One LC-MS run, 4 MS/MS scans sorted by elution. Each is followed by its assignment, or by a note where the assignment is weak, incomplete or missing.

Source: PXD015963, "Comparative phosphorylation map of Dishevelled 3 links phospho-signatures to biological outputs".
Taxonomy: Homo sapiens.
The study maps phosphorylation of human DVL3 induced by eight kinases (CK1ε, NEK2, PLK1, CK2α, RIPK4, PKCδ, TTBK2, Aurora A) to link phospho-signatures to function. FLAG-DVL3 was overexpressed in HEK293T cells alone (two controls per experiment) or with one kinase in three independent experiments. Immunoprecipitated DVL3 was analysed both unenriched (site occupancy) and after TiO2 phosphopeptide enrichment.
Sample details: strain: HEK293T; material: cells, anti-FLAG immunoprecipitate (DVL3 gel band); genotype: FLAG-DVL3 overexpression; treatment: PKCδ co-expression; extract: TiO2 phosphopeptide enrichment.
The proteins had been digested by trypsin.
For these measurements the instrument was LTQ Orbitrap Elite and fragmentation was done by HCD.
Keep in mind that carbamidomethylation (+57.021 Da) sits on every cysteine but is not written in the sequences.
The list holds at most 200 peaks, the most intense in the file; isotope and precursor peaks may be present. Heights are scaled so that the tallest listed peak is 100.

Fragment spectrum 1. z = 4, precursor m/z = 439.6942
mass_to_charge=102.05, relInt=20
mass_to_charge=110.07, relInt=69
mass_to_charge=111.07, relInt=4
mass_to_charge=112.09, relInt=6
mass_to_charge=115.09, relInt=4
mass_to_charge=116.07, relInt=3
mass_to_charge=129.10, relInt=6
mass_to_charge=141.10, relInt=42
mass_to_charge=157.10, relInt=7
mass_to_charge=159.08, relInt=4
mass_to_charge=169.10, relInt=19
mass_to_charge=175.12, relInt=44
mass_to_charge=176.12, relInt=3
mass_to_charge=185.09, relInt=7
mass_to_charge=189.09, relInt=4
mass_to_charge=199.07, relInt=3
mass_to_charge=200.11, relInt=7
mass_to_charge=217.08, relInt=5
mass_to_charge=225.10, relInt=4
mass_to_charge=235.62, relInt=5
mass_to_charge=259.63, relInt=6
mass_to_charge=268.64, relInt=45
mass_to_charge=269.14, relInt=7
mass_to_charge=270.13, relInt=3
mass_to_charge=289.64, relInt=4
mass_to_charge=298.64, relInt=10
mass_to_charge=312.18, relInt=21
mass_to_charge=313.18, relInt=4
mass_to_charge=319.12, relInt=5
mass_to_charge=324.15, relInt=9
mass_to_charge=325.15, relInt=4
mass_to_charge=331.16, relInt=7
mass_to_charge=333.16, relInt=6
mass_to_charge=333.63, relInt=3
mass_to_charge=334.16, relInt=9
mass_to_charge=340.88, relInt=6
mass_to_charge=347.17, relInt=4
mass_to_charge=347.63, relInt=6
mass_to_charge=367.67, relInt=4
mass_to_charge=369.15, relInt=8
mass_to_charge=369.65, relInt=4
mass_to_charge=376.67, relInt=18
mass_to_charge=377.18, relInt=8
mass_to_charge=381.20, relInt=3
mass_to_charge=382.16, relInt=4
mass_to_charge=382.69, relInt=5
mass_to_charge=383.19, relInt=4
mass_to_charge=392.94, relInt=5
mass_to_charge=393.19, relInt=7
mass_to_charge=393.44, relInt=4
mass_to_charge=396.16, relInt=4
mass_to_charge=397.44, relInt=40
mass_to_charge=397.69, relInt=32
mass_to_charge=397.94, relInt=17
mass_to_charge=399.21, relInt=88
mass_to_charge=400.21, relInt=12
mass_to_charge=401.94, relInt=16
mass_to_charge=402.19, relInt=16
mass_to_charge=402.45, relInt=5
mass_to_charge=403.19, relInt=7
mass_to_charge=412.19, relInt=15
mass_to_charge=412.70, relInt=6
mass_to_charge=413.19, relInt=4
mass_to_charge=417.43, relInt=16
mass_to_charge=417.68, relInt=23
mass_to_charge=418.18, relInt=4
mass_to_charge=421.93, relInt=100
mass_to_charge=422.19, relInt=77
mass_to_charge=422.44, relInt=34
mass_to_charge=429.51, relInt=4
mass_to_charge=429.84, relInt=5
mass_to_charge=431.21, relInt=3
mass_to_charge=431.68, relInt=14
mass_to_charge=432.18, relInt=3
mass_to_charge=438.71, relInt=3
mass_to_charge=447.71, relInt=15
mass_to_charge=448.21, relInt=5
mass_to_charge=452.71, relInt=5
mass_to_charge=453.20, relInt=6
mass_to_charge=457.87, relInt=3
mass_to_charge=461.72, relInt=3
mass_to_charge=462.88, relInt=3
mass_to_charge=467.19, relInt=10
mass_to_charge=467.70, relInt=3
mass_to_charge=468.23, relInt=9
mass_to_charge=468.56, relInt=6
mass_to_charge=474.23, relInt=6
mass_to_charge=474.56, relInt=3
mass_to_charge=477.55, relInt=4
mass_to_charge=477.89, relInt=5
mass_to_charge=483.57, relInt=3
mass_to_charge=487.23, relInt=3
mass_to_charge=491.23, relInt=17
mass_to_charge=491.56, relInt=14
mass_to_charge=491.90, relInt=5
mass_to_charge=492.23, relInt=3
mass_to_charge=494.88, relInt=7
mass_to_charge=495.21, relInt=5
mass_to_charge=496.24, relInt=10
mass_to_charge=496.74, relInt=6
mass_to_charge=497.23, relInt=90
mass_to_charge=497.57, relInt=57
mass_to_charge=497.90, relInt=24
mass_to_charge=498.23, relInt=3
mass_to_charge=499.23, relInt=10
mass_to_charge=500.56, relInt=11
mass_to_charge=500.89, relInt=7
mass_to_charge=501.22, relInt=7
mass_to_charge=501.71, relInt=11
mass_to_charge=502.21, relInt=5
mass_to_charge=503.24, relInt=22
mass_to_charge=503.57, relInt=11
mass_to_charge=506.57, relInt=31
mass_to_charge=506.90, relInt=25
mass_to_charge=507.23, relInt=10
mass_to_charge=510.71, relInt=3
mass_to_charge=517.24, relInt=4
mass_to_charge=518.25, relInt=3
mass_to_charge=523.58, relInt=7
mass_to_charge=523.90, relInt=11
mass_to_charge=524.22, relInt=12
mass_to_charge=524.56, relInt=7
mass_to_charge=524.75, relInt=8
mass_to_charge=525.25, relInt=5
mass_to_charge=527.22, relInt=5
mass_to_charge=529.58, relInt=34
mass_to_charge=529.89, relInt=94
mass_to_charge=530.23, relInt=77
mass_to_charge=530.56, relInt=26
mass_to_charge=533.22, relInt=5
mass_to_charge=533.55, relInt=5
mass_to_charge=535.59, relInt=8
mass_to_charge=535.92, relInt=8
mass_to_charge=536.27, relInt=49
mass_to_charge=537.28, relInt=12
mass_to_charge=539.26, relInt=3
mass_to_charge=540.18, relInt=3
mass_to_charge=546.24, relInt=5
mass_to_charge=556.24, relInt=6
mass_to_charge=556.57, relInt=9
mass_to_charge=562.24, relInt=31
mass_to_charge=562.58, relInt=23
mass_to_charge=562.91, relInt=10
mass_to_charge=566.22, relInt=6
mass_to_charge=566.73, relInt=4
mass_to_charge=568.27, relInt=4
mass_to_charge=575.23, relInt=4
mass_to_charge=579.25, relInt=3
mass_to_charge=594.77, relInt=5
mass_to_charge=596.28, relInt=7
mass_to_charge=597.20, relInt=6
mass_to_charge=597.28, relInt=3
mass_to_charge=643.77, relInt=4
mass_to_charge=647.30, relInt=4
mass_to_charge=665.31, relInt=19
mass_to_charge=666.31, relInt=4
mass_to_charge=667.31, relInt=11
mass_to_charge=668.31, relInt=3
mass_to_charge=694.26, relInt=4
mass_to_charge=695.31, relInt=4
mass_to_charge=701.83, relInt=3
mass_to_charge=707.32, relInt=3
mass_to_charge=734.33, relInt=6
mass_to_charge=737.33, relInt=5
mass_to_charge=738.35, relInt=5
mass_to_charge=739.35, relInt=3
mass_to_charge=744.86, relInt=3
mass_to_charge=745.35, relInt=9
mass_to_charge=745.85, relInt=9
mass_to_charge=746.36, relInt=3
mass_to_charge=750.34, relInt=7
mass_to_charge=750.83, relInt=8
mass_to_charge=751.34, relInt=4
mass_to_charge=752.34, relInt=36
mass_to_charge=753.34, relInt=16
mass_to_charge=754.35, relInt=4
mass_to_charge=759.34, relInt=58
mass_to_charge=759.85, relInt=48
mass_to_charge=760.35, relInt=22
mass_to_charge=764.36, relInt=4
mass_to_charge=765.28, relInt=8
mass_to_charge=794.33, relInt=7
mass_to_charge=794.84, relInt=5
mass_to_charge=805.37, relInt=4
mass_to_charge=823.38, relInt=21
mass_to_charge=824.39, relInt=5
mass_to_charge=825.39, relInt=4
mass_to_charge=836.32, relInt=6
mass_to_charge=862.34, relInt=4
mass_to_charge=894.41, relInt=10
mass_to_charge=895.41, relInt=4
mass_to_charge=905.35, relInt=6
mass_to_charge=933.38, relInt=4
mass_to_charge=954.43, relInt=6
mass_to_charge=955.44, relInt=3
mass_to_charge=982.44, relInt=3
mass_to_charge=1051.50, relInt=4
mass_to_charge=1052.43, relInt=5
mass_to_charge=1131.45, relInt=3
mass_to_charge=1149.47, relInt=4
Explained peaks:
175.12,y1 +R
312.18,y2 +H
399.21,y3 +S
200.11,y3++
536.27,y4 +H
268.64,y4++
665.31,y5 +E
333.16,y5++
752.34,y6 +S
376.67,y6++
823.38,y7 +A
412.19,y7++
894.41,y8 +A
447.71,y8++
496.24,y9++ +P
331.16,y9+++
524.75,y10++ +G
457.87,y12+++ +RS[Phospho]
500.89,y13+++ +E
794.33,y14++ +S
529.89,y14+++
562.24,y15+++ +P
421.93,y15++++
169.10,b2 +AP
862.34,b8
431.68,b8++
933.38,b9 +A
467.19,b9++
381.20,y3-H2O
259.63,y4-H2O++
647.30,y5-H2O
324.15,y5-H2O++
734.33,y6-H2O
367.67,y6-H2O++
805.37,y7-H2O
403.19,y7-H2O++
487.23,y9-H2O++
701.83,y13-H3PO4++
745.35,y14-H3PO4++
667.31,b7-H3PO4
334.16,b7-H3PO4++
764.36,b8-H3PO4
382.69,b8-H3PO4++
141.10,a2
157.10,int(PS-CO)
159.08,int(AS)
185.09,int(PS)
189.09,int(SE-CO)
199.07,int(SE-H2O)
217.08,int(SE)
225.10,int(HS)
540.18,int(SERS[Phospho])
694.26,int(PSERS[Phospho]G)
102.05,immonium E
110.07,immonium H
112.09,immonium R-NH3
111.07,immonium H isotope
176.12,y1 isotope
269.14,y4++ isotope
313.18,y2 isotope
377.18,y6++ isotope
383.19,b8-H3PO4++ isotope
400.21,y3 isotope
412.70,y7++ isotope
422.19,y15++++ isotope
422.44,y15++++ 2nd isotope
432.18,b8++ isotope
448.21,y8++ isotope
467.70,b9++ isotope
501.22,y13+++ isotope
525.25,y10++ isotope
530.23,y14+++ isotope
530.56,y14+++ 2nd isotope
537.28,y4 isotope
562.58,y15+++ isotope
562.91,y15+++ 2nd isotope
666.31,y5 isotope
668.31,b7-H3PO4 isotope
745.85,y14-H3PO4++ isotope
753.34,y6 isotope
754.35,y6 2nd isotope
824.39,y7 isotope
825.39,y7 2nd isotope
895.41,y8 isotope
Likeliest peptide: APSERS[Phospho]GPAASEHSHR
Certainty: weak
Alternatives: APS[Phospho]ERSGPAASEHSHR [weak]
Protein: Segment polarity protein dishevelled homolog DVL-3 (DVL3, Q92997); Position in protein: 620-635

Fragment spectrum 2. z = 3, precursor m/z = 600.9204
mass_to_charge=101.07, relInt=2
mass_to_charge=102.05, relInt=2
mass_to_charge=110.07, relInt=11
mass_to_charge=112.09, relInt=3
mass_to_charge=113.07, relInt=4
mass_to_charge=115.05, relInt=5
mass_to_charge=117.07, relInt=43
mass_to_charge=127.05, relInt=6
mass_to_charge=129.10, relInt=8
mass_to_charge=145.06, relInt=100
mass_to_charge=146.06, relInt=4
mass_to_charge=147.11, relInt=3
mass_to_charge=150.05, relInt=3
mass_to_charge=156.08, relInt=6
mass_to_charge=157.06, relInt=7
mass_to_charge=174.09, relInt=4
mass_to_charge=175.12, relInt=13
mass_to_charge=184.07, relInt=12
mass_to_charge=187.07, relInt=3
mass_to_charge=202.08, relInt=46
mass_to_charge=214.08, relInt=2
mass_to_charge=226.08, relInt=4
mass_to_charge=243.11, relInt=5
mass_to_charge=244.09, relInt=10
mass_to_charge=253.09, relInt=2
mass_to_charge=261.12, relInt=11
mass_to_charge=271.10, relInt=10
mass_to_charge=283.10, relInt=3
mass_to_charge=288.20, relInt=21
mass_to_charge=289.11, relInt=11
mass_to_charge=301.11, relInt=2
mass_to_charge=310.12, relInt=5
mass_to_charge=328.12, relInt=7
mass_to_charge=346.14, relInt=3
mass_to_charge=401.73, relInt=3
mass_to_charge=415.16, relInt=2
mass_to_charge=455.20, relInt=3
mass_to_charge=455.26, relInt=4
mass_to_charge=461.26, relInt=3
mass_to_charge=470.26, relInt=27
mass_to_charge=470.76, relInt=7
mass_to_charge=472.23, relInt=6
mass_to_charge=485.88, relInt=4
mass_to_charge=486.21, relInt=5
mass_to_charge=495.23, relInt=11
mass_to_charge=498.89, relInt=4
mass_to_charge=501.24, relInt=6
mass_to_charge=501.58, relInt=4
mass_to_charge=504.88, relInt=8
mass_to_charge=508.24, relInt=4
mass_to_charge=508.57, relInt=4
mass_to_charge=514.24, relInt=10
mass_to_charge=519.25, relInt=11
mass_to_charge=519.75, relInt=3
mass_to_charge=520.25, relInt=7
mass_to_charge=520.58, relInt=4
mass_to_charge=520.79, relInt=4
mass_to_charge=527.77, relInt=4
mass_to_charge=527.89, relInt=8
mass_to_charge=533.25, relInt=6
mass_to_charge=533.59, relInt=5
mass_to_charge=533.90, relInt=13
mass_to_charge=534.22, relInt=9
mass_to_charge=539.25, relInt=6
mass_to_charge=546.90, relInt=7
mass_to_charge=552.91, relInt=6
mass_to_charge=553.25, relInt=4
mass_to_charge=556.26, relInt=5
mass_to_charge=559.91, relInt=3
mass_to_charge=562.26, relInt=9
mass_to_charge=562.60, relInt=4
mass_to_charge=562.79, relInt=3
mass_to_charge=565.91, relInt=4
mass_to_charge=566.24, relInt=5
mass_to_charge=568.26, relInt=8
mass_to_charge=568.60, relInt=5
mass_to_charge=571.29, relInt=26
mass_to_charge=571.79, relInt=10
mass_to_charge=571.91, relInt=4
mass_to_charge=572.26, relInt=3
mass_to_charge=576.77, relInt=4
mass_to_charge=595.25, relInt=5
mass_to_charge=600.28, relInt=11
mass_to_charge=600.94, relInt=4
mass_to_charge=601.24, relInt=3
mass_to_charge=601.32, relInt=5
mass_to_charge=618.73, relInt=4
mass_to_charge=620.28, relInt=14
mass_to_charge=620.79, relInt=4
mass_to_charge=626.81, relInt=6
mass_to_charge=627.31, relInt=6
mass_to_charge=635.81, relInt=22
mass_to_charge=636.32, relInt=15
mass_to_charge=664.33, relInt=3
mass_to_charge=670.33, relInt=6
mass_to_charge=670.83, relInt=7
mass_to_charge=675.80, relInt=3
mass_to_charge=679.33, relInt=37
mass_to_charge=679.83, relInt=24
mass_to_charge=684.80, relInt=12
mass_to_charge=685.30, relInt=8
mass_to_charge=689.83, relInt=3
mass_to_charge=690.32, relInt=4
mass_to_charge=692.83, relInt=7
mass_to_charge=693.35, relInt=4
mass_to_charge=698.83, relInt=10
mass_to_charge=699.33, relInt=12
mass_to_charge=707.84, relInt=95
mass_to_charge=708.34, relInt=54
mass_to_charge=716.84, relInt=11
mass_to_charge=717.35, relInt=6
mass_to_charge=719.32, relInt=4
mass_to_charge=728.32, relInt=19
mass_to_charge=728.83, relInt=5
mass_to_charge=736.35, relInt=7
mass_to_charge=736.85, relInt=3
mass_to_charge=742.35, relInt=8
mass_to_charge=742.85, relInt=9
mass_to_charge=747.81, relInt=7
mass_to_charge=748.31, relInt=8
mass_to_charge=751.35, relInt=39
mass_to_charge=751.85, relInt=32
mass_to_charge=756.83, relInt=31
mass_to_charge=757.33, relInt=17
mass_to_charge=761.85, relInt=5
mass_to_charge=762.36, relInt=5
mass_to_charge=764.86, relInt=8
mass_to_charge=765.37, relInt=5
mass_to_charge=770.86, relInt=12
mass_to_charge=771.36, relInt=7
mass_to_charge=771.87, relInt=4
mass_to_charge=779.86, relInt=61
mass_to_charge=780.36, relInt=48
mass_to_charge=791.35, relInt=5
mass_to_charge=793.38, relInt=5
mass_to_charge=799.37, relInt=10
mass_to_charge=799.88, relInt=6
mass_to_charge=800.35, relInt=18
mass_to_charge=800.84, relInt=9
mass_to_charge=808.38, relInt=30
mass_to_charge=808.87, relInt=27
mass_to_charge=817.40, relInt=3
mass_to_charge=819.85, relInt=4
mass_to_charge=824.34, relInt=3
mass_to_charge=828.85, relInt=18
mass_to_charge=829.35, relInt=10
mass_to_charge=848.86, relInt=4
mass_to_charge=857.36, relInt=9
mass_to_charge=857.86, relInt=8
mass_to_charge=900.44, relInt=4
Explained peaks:
175.12,y1 +R
288.20,y2 +L
455.20,y3 +S[Phospho]
900.44,y7
519.25,y8++ +H
576.77,y9++ +D
620.28,y10++ +S
684.80,y11++ +E
728.32,y12++ +S
756.83,y13++ +G
800.35,y14++ +S
533.90,y14+++
828.85,y15++ +G
552.91,y15+++
857.36,y16++ +G
571.91,y16+++
145.06,b2 +SG
202.08,b3 +G
289.11,b4 +S
346.14,b5 +G
401.73,y7-H3PO4++
470.26,y8-H3PO4++
527.77,y9-H3PO4++
571.29,y10-H3PO4++
635.81,y11-H3PO4++
675.80,y11-H2O++
679.33,y12-H3PO4++
707.84,y13-H3PO4++
747.81,y13-H2O++
748.31,y13-NH3++
751.35,y14-H3PO4++
779.86,y15-H3PO4++
819.85,y15-H2O++
808.38,y16-H3PO4++
127.05,b2-H2O
184.07,b3-H2O
271.10,b4-H2O
328.12,b5-H2O
415.16,b6-H2O
117.07,a2
174.09,a3
261.12,a4
568.26,parent-H3PO4+++
115.05,int(GG)
253.09,int(DH)
102.05,immonium E
110.07,immonium H
112.09,immonium R-NH3
146.06,b2 isotope
470.76,y8-H3PO4++ isotope
519.75,y8++ isotope
553.25,y15+++ isotope
571.79,y10-H3PO4++ isotope
620.79,y10++ isotope
636.32,y11-H3PO4++ isotope
679.83,y12-H3PO4++ isotope
685.30,y11++ isotope
708.34,y13-H3PO4++ isotope
751.85,y14-H3PO4++ isotope
757.33,y13++ isotope
780.36,y15-H3PO4++ isotope
808.87,y16-H3PO4++ isotope
829.35,y15++ isotope
Likeliest peptide: SGGSGSESDHTTRSS[Phospho]LR
Certainty: weak
Alternatives: SGGSGSESDHTTRS[Phospho]SLR [very weak]; SGGSGSESDHTT[Phospho]RSSLR [very weak]; SGGSGSESDHT[Phospho]TRSSLR [very weak]
Protein: Segment polarity protein dishevelled homolog DVL-3 (DVL3, Q92997); Position in protein: 598-614

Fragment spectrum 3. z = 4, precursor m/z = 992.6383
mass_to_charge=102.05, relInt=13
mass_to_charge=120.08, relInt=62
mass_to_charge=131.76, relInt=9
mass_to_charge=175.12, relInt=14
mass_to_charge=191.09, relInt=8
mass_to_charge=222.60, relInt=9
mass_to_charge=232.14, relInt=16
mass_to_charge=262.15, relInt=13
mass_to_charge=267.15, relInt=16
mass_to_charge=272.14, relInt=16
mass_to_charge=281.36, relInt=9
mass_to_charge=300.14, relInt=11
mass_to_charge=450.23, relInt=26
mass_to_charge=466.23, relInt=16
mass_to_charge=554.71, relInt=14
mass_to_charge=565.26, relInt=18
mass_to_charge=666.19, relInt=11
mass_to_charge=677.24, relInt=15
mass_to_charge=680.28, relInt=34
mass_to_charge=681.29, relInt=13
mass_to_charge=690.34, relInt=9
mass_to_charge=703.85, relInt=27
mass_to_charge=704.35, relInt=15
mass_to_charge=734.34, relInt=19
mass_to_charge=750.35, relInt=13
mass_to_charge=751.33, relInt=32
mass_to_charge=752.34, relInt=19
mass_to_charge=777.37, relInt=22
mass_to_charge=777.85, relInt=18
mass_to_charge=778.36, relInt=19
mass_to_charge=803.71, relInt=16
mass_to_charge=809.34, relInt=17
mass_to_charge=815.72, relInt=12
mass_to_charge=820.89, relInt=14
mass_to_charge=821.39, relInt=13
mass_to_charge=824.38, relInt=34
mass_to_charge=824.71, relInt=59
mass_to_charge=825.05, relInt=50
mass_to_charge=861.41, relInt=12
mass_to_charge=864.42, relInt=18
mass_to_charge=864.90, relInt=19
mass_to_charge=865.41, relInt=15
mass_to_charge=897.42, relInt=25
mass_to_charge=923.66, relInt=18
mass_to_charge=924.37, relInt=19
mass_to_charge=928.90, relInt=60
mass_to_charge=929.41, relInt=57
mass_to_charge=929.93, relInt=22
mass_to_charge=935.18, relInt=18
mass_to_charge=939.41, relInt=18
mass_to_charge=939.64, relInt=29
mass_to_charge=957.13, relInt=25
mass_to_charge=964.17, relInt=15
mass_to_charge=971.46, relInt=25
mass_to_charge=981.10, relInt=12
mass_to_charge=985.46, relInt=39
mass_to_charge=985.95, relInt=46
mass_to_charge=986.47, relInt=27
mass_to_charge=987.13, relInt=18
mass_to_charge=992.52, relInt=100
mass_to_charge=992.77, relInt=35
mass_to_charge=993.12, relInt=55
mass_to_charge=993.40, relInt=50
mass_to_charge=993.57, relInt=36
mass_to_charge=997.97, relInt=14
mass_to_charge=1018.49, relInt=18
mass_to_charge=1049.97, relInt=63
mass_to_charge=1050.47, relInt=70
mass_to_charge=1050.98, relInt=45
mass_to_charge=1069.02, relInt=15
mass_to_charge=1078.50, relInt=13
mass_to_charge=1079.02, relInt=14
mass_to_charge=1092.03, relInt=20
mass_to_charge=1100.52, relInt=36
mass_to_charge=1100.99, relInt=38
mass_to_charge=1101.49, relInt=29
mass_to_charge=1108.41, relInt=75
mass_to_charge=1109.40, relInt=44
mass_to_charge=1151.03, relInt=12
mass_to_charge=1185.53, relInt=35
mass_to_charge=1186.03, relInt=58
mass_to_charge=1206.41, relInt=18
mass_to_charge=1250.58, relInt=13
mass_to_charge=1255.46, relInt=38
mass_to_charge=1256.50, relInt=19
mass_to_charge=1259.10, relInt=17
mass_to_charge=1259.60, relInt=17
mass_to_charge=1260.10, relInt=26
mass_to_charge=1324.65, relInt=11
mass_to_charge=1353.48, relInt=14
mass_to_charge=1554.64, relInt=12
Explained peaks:
175.12,y1 +R
262.15,y2 +S
450.23,y4 +ST
565.26,y5 +D
680.28,y6 +D
809.34,y7 +E
924.37,y8 +D
1206.41,y10 +DS[Phospho]
1353.48,y11 +F
677.24,y11++
466.23,b8++
1018.49,b9 +S
703.85,b13++
777.37,b14++ +M[Oxidation]
820.89,b15++ +S
928.90,b17++ +SE
985.46,b18++ +L
1049.97,b19++ +E
1100.52,b20++ +T
1151.03,b21++ +T
1108.41,y10-H3PO4
554.71,y10-H3PO4++
1255.46,y11-H3PO4
1185.53,b22-H3PO4++
1259.10,b23-H3PO4++
102.05,immonium E
120.08,immonium F
681.29,y6 isotope
704.35,b13++ isotope
821.39,b15++ isotope
929.41,b17++ isotope
1050.47,b19++ isotope
1050.98,b19++ 2nd isotope
1109.40,y10-H3PO4 isotope
1186.03,b22-H3PO4++ isotope
1259.60,b23-H3PO4++ isotope
1260.10,b23-H3PO4++ 2nd isotope
Likeliest peptide: RREPGGYDSSSTLM[Oxidation]SSELETTS[Phospho]FFDS[Phospho]DEDDSTSR
Certainty: strong
Alternatives: RREPGGYDSSSTLM[Oxidation]SSELETT[Phospho]SFFDS[Phospho]DEDDSTSR [very weak]
Precursor mass error: -1.5 ppm; Matched intensity: 47%; Protein: Segment polarity protein dishevelled homolog DVL-3 (DVL3, Q92997); Position in protein: 167-200; Order not fixed by the main ion series: R1-D8, S10-L13, S16-E17, S22-F23, D25-S26, S31-T32

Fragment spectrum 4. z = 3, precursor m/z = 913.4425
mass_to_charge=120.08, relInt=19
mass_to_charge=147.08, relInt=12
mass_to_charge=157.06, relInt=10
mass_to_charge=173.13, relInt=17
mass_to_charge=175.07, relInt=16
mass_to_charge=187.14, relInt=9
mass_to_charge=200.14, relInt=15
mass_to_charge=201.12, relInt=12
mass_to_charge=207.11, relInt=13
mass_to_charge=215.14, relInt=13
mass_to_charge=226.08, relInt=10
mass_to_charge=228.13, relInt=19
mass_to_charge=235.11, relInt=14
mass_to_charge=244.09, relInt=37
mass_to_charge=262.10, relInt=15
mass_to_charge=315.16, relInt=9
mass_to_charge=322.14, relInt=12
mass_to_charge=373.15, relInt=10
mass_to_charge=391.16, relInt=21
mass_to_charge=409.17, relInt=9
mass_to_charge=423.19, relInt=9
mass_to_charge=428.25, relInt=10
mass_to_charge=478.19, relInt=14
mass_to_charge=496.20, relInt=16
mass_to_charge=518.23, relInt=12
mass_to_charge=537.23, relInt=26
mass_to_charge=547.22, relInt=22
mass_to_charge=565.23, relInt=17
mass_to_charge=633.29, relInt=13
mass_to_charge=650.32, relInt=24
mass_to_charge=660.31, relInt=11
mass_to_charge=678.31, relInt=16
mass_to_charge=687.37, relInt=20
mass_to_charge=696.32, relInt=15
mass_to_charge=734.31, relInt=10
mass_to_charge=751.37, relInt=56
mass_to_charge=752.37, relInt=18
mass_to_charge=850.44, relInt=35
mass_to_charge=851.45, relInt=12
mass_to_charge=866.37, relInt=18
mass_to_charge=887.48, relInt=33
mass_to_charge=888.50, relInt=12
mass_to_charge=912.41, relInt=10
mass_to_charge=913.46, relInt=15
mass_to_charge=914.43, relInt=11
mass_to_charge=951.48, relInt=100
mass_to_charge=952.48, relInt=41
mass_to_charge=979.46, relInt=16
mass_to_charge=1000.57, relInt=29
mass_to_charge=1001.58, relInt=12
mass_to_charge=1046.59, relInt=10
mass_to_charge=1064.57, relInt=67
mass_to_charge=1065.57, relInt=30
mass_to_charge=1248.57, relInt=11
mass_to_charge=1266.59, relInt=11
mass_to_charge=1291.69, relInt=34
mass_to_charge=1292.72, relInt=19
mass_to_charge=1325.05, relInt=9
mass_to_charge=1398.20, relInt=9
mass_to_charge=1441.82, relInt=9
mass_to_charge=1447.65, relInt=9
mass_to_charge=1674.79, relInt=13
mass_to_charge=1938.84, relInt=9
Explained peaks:
423.19,y3 +M[Oxidation]EK
537.23,y4 +N
650.32,y5 +L
751.37,y6 +T
850.44,y7 +V
951.48,y8 +T
1064.57,y9 +I
1291.69,y11 +NI
175.07,b2 +SS
262.10,b3 +S
409.17,b4 +F
496.20,b5 +S
696.32,b7 +SI
633.29,y5-NH3
887.48,y8-CH4SO
1000.57,y9-CH4SO
157.06,b2-H2O
244.09,b3-H2O
391.16,b4-H2O
478.19,b5-H2O
565.23,b6-H2O
678.31,b7-H2O
147.08,a2
173.13,int(SI-CO)
187.14,int(IT-CO)
200.14,int(LN-CO)
201.12,int(SI)
207.11,int(SF-CO)
215.14,int(IT)
228.13,int(LN)
235.11,int(SF)
315.16,int(SLN)
322.14,int(SSF)
428.25,int(SLNI)
120.08,immonium F
752.37,y6 isotope
952.48,y8 isotope
1065.57,y9 isotope
Likeliest peptide: SSSFSSITDSTM[Oxidation]SLNIITVTLNM[Oxidation]EK
Certainty: very strong
Precursor mass error: +0.7 ppm; Matched intensity: 74%; Protein: Segment polarity protein dishevelled homolog DVL-3 (DVL3, Q92997); Position in protein: 232-256; Order not fixed by the main ion series: S6-I7, T8-L14, N15-I16, M23-K25